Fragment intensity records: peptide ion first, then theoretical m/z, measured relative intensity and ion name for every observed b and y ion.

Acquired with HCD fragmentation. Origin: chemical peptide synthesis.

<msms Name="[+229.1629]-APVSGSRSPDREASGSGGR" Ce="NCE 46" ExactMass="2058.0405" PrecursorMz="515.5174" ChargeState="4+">
<Mz>175.1190 232.1404 289.1619 301.2073 376.1939 398.2601 433.2154 438.7177 442.7612 486.2772 496.2312 497.3285 520.2474 544.7576 584.3605 586.9541 588.2736 591.2845 592.3171 641.3820 720.3271 728.4140</Mz>
<intensity>22 2 7 100 9 9 17 20 5 2 2 18 20 8 5 3 9 17 16 4 13 2</intensity>
<annotation>"y1" "y2" "y3" "b1" "y4" "b2" "y5" "y9 2+" "b7 2+" "b8 2+" "y10 2+" "b3" "y6" "y11 2+" "b4" "y18 3+" "y12 2+" "y7" "b10 2+" "b5" "y8" "b6"</annotation>
</msms>

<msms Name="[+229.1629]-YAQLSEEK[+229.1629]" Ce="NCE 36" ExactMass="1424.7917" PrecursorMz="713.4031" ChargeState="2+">
<Mz>376.2757 393.2336 464.2707 505.3183 592.3292 634.3609 705.4133 721.3929 792.4453 834.4770 921.4879 962.5356 1033.5728 1050.5305</Mz>
<intensity>73 81 70 45 100 25 55 88 30 58 40 42 93 27</intensity>
<annotation>"y1" "b1" "b2" "y2" "b3" "y3" "b4" "y4" "b5" "y5" "b6" "y6" "y7" "b7"</annotation>
</msms>

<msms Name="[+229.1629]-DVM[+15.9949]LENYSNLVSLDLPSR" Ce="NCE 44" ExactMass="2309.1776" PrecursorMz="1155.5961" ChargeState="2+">
<Mz>175.1190 262.1510 345.1971 359.2037 444.2656 472.2878 500.2953 587.3148 591.3010 700.3988 704.3850 787.4308 833.4276 886.4993 947.4705 999.5833 1113.6262 1200.6583 1363.7216 1477.7645</Mz>
<intensity>27 4 100 25 37 91 2 5 8 3 3 5 3 3 4 2 2 2 2 2</intensity>
<annotation>"y1" "y2" "b1" "y3" "b2" "y4" "y9 2+" "y5" "b3" "y6" "b4" "y7" "b5" "y8" "b6" "y9" "y10" "y11" "y12" "y13"</annotation>
</msms>

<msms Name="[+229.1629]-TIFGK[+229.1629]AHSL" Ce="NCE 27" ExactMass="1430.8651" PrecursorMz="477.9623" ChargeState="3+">
<Mz>110.0706 132.1019 219.1339 331.2179 356.1928 421.2583 427.2299 444.3019 494.7925 503.3285 538.8470 591.3704 607.3765 650.8925</Mz>
<intensity>26 3 15 1 8 2 3 4 2 24 100 1 28 1</intensity>
<annotation>"immonium H" "y1" "y2" "b1" "y3" "y6 2+" "y4" "b2" "y7 2+" "b5 2+" "b6 2+" "b3" "b7 2+" "b8 2+"</annotation>
</msms>

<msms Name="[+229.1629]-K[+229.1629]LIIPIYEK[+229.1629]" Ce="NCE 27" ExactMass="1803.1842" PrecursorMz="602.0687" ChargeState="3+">
<Mz>294.2177 350.7597 376.2757 407.3018 439.7629 463.8438 496.3049 505.3183 512.3702 568.9122 650.4438 668.3817 714.9651 781.4657 813.5963 878.5185 926.6803 991.6025</Mz>
<intensity>1 4 5 35 26 100 3 7 3 17 5 14 4 3 3 39 10 5</intensity>
<annotation>"b1 2+" "b2 2+" "y1" "b3 2+" "y5 2+" "b4 2+" "y6 2+" "y2" "b5 2+" "b6 2+" "b7 2+" "y3" "b8 2+" "y4" "b3" "y5" "b4" "y6"</annotation>
</msms>

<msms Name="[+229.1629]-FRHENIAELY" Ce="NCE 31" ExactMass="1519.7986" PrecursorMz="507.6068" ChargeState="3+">
<Mz>182.0812 295.1652 400.2242 457.2457 513.7878 549.3063 613.8276 670.3696 913.4842 1226.6479</Mz>
<intensity>31 5 2 14 18 30 100 10 1 4</intensity>
<annotation>"y1" "y2" "b4 2+" "b5 2+" "b6 2+" "b7 2+" "b8 2+" "b9 2+" "b5" "b8"</annotation>
</msms>

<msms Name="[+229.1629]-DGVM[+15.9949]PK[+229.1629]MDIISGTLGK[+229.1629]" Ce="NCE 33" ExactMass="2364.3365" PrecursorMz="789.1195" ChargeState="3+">
<Mz>345.1971 376.2757 402.2186 433.2972 501.2870 546.3813 551.8202 617.3405 647.4290 648.3224 674.8539 704.4504 731.3959 787.9380 791.4824 810.9916 831.4540 859.5179 904.5665 910.4885 933.0356 1011.0806 1017.6506</Mz>
<intensity>38 54 12 46 25 21 8 8 17 17 100 38 38 29 79 4 8 42 29 8 4 12 46</intensity>
<annotation>"b1" "y1" "b2" "y2" "b3" "y3" "b6 2+" "b7 2+" "y4" "b4" "b8 2+" "y5" "b9 2+" "b10 2+" "y6" "y11 2+" "b11 2+" "y12 2+" "y7" "b13 2+" "y13 2+" "y15 2+" "y8"</annotation>
</msms>

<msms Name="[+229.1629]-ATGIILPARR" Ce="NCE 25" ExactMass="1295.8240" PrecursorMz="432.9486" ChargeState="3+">
<Mz>175.1190 250.1586 301.2073 306.7007 363.2427 402.2572 448.2943 459.2765 498.8193 499.3099 561.8635 572.3605 612.3940 685.4446 725.4781 798.5287</Mz>
<intensity>25 48 2 18 9 6 2 20 3 100 15 93 14 92 2 16</intensity>
<annotation>"y1" "y4 2+" "b1" "y5 2+" "y6 2+" "y3" "y8 2+" "b3" "y9 2+" "y4" "b9 2+" "b4" "y5" "b5" "y6" "b6"</annotation>
</msms>

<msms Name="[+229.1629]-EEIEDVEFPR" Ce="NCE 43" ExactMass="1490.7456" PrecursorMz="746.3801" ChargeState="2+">
<Mz>175.1190 272.1717 359.2128 419.2401 488.2554 548.2827 601.3395 647.3511 730.3821 762.3781 845.4090 891.4207 944.4774 1004.5048 1073.5200 1133.5474</Mz>
<intensity>37 34 28 38 44 6 21 56 18 13 100 6 16 7 17 6</intensity>
<annotation>"y1" "y2" "b1" "y3" "b2" "y4" "b3" "y5" "b4" "y6" "b5" "y7" "b6" "y8" "b7" "y9"</annotation>
</msms>

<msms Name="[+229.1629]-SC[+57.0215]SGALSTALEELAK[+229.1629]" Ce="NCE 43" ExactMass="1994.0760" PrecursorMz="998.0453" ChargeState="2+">
<Mz>317.2022 376.2757 447.3128 477.2329 560.3969 564.2649 621.2864 689.4395 692.3235 805.4075 818.4821 892.4396 931.5662 993.4872 1002.6033 1064.5244 1103.6510 1177.6084 1190.6830 1306.6510 1435.6936</Mz>
<intensity>38 77 52 27 29 21 56 21 100 46 12 32 7 21 8 24 4 10 8 11 10</intensity>
<annotation>"b1" "y1" "y2" "b2" "y3" "b3" "b4" "y4" "b5" "b6" "y5" "b7" "y6" "b8" "y7" "b9" "y8" "b10" "y9" "b11" "b12"</annotation>
</msms>

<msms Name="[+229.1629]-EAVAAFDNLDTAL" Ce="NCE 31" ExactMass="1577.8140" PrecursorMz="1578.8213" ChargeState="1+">
<Mz>359.2128 430.2499 529.3184 600.3555 671.3926 818.4610 933.4879 1047.5309 1160.6149 1275.6418 1376.6896</Mz>
<intensity>44 65 92 100 91 28 60 28 10 17 3</intensity>
<annotation>"b1" "b2" "b3" "b4" "b5" "b6" "b7" "b8" "b9" "b10" "b11"</annotation>
</msms>

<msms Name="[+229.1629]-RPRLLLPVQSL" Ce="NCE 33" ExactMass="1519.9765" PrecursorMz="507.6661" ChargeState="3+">
<Mz>132.1019 219.1339 347.1925 386.2713 433.3003 489.8423 538.3687 587.9029 651.9322 695.4482</Mz>
<intensity>19 36 3 2 3 33 14 100 80 12</intensity>
<annotation>"y1" "y2" "y3" "b1" "b5 2+" "b6 2+" "b7 2+" "b8 2+" "b9 2+" "b10 2+"</annotation>
</msms>